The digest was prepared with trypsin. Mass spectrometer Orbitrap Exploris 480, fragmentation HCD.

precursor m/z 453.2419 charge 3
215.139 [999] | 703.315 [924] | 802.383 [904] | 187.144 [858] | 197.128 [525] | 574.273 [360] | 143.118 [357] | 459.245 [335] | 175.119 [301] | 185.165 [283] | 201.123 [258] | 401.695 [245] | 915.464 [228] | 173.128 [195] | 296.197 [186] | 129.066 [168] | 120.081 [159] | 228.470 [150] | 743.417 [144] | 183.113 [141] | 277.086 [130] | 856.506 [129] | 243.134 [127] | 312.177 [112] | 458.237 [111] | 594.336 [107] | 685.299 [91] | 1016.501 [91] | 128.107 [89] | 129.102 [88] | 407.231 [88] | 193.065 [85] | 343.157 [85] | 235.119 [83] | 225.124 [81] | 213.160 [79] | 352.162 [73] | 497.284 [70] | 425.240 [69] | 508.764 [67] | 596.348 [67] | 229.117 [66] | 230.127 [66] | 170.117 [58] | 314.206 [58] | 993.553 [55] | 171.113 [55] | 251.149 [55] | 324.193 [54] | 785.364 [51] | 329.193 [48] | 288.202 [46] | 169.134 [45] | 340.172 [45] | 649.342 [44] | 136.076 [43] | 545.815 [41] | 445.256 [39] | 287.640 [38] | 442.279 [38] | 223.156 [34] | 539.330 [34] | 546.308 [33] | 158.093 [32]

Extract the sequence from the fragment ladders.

The precursor ion (m/z 453.2419, charge 3+) has a neutral mass of 1356.704 Da.

The y ions, taken from the C-terminus, build up from water plus a proton (19.018):
y1 175.119: +156.101 = R
y2 312.177: +137.058 = H
y3 459.245: +147.068 = F
y4 574.273: +115.028 = D
y5 703.315: +129.042 = E
y6 802.383: +99.068 = V
y7 915.464: +113.081 = L/I
MH+ - last y ion: 442.25 = an open gap

Reading, N- to C-terminus: {442.25}LVEDFHR (unresolved stretches are given as masses). I and L are not distinguished.

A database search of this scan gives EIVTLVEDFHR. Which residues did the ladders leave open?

442.25 Da is EIVT, whose residues add up to 442.243.
Calculated mass 1356.704 Da; observed 1356.704 Da.

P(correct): 99%
Assigned peaks: 175.119 y1, 312.177 y2, 459.245 y3, 230.127 y3^2, 574.273 y4, 287.640 y4^2, 703.315 y5, 352.162 y5^2, 802.383 y6, 401.695 y6^2, 915.464 y7, 458.237 y7^2, 508.764 y8^2, 243.134 b2, 158.093 y1-NH3, 685.299 y5-H2O, 343.157 y5-H2O^2, 785.364 y6-NH3, 225.124 b2-H2O, 324.193 b3-H2O, 425.240 b4-H2O, 215.139 a2, 314.206 a3, 173.128 int(VT-CO), 183.113 int(VT-H2O), 185.165 int(IV-CO), 201.123 int(VT), 213.160 int(IV), 229.117 int(VE), 120.081 immonium F
Probably co-isolated: GLPPHLFGPLGPR (3+, m/z 453.26): 171.113 b2, 329.193 y3, 442.279 y4, 539.330 y5, 596.348 y6, 743.417 y7, 856.506 y8